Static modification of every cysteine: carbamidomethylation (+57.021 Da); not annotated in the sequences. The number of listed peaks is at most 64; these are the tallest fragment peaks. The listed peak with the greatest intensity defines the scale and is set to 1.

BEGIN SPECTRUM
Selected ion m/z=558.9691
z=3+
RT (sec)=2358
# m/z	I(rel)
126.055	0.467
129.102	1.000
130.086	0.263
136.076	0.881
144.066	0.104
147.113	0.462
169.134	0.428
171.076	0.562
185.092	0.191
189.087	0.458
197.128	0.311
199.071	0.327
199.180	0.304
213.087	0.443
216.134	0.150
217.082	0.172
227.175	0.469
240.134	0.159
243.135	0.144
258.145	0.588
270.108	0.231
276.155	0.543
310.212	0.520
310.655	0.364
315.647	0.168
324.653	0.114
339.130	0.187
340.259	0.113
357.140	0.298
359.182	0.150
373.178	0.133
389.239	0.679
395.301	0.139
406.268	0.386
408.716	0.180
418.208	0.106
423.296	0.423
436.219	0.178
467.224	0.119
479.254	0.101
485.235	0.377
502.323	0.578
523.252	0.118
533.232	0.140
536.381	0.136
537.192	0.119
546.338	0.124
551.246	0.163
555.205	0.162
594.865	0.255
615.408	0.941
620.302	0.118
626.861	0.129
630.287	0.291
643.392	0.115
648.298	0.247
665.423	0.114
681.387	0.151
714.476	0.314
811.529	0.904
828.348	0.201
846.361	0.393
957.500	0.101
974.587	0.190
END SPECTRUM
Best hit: ESPDGSKYPVLLLEK
Estimated confidence: 0.99
Formula: C76H123N17O25 | Theoretical neutral mass: 1673.8876 Da | Mass error: -1.3 ppm | Neutral mass: 1673.885 Da | Stretches of unproven order: E1-S2, D4-K7
Peaks accounted for: 129.102 y_1-18, 130.086 y_1-17, 136.076 Y immonium, 147.113 y_1, 169.134 internal PV-28, 185.092 internal SP, 189.087 a_2, 197.128 internal PV, 199.071 b_2-18, 199.180 internal LL-28, 213.087 internal PD, 216.134 internal SK, 217.082 b_2, 227.175 internal LL, 243.135 internal LE, 258.145 y_2-18, 270.108 internal PDG, 276.155 y_2, 310.212 internal PVL, 340.259 internal LLL, 357.140 internal SPDG, 389.239 y_3, 406.268 y_7(2+), 423.296 internal PVLL, 436.219 internal GSKY, 485.235 internal PDGSK, 502.323 y_4, 536.381 internal PVLLL, 555.205 b_6-18, 615.408 y_5, 648.298 internal PDGSKY, 665.423 internal PVLLLE, 681.387 y_12(2+), 714.476 y_6, 811.529 y_7, 846.361 b_8-18, 974.587 y_8

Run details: Fragmentation: HCD. Sample: chemically synthesised peptides.